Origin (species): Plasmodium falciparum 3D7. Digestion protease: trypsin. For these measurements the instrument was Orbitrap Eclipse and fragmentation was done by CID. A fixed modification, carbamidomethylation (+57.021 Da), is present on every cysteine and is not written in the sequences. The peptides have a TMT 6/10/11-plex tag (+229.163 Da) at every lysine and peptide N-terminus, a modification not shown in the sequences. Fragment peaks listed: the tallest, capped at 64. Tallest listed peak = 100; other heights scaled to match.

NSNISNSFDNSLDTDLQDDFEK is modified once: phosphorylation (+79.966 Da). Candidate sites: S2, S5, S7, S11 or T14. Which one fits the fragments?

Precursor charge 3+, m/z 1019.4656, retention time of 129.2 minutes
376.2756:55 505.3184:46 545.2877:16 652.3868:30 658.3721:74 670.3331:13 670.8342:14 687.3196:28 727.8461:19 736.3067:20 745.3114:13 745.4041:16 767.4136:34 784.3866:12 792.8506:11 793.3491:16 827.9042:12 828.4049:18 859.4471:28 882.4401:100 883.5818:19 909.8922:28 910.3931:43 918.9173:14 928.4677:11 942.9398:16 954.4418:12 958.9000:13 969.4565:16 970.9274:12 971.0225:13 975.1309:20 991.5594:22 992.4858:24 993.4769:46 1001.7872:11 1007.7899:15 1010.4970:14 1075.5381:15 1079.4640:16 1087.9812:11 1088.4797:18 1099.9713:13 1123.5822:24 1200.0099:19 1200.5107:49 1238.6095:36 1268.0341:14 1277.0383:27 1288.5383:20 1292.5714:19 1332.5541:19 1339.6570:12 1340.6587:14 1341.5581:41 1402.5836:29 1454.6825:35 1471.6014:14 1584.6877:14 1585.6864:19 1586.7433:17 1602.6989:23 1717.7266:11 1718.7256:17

NSNISNS(+79.97)FDNSLDTDLQDDFEK, modified at S7. The ions b5 at 745.4041 and b6 at 859.4471 fit S7 and not S5. What is seen for y12 2+ at 827.9042, b9 at 1288.5383 and b10 at 1402.5836 fits S7 and does not fit S11. For b4 at 658.3721, b6 at 859.4471 and y18 2+ at 1200.0099, S7 gives a match and placement on S2 gives none.

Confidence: firm, 99%
Peaks accounted for:
| m/z | ion |
|---|---|
| 376.28 | y1 |
| 505.32 | y2 |
| 545.29 | b3 |
| 652.39 | y3 |
| 658.37 | b4 |
| 670.33 | y9 2+ |
| 670.83 | y9 2+ 13C |
| 727.85 | y10 2+ |
| 745.40 | b5 |
| 767.41 | y4 |
| 784.39 | y11 2+ |
| 827.90 | y12 2+ |
| 828.40 | y12 2+ 13C |
| 859.45 | b6 |
| 882.44 | y5 |
| 928.47 | b7-H3PO4 |
| 992.49 | y6-H2O |
| 993.48 | y6-NH3 |
| 1010.50 | y6 |
| 1075.54 | b8-H3PO4 |
| 1123.58 | y7 |
| 1200.01 | y18 2+ |
| 1200.51 | y18 2+ 13C |
| 1238.61 | y8 |
| 1288.54 | b9 |
| 1339.66 | y9 |
| 1340.66 | y9 13C |
| 1402.58 | b10 |
| 1454.68 | y10 |
| 1471.60 | b11-H2O |
| 1584.69 | b12-H2O |
| 1585.69 | b12-NH3 |
| 1602.70 | b12 |
| 1717.73 | b13 |
| 1718.73 | b13 13C |